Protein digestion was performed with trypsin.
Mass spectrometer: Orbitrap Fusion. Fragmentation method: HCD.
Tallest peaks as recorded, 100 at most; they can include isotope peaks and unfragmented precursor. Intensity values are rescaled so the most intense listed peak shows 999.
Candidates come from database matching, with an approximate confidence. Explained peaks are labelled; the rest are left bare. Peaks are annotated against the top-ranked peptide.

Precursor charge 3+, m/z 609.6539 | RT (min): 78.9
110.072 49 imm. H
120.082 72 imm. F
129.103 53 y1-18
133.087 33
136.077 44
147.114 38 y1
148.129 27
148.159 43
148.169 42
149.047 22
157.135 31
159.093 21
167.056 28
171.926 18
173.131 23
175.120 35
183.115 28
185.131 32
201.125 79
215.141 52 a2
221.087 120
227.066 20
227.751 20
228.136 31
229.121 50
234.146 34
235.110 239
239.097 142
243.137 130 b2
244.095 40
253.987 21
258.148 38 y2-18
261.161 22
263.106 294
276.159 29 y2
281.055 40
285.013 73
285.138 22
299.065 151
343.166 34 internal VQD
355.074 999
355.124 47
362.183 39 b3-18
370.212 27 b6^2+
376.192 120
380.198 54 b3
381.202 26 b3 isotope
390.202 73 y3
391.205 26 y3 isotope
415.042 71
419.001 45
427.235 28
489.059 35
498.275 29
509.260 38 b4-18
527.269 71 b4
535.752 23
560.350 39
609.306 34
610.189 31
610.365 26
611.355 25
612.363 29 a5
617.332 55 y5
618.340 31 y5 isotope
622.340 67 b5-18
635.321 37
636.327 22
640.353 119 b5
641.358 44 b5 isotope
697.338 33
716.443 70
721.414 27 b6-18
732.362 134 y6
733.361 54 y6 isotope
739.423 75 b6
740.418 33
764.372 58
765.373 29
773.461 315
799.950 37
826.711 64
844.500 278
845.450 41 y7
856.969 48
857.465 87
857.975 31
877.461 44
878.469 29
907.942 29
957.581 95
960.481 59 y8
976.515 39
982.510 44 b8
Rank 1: ELHFLVQDLDNLNEK (prob. 99%)
Modified residues: none
Formula: C81H127N21O27
Precursor mass error: +10.3 ppm
Explained intensity: 26%
Cleavages seen: 12 of 14
Order taken from the database: E1-L2, N11-L12
Further peaks fit a co-eluting peptide: DFLAGGVAAAISK, charge 2, m/z 610.35; its peaks: y2 234.146, b2 263.106, b3 376.192, y6 560.350, y8 716.443, y9 773.461, y10 844.500, y11 957.581